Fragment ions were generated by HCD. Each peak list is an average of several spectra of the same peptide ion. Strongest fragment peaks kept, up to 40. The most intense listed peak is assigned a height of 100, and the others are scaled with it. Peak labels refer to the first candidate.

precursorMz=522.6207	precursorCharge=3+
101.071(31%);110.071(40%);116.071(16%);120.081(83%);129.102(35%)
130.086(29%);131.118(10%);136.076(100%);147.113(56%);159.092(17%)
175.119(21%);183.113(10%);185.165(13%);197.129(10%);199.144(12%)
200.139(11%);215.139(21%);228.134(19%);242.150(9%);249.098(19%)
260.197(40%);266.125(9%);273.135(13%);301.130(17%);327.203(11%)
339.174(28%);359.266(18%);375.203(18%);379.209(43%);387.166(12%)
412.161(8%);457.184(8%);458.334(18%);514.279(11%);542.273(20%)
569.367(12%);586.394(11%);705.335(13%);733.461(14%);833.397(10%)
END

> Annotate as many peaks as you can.
101.071,immonium Q
110.071,immonium H
120.081,immonium F
129.102,y1-H2O
130.086,y1-NH3
136.076,immonium Y
147.113,y1
199.144,internal VV
200.139,internal QV-CO
228.134,internal QV
242.150,b2
260.197,y2
266.125,internal QH
273.135,internal HY-CO
301.130,internal HY
327.203,internal QVV
359.266,y3
375.203,internal FQV
379.209,b3
458.334,y4
514.279,a4
542.273,b4
569.367,y5-NH3
586.394,y5
705.335,b5
733.461,y6
833.397,b6

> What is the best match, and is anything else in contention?
1. LQHYYQFQVVIK [0.99]